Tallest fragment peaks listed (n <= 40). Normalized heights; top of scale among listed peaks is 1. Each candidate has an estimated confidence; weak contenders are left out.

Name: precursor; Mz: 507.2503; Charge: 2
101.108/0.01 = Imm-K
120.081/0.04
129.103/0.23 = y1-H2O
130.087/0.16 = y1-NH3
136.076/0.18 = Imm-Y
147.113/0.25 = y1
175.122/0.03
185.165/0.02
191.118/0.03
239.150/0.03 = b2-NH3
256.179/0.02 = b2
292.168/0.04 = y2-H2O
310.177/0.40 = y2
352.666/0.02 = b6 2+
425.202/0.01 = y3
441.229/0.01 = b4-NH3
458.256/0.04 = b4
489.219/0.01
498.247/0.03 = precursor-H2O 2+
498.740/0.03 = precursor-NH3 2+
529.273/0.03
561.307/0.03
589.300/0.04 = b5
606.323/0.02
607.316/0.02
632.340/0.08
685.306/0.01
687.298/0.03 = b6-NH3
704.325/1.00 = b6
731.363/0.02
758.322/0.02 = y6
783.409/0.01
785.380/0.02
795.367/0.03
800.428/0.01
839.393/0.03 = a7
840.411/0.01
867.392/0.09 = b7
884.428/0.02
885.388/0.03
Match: VRAMMDYK - 0.99
Formula: C43H72N12O12S2
Mass error: +2.6 ppm
Share of listed intensity explained: 85%
Bonds covered: 5 of 7
Source protein: Translation initiation factor IF-2 (infB, A0A1M6B4N7)
Location: 566-573

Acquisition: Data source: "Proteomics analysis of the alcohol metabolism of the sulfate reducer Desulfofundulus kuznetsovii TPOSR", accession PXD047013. The sample was obtained from Desulfofundulus sp. TPOSR. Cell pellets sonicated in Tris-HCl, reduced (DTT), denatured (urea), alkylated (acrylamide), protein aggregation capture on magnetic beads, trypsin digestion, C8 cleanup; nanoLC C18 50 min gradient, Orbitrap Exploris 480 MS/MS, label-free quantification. The sample: strain: TPOSR (DSM 110707); genome: GCF_011393055.1; material: cells; treatment: lactate (20 mM) as electron donor; time: mid-exponential phase. Protease used: trypsin. Which instrument and fragmentation? Orbitrap Exploris 480 and HCD.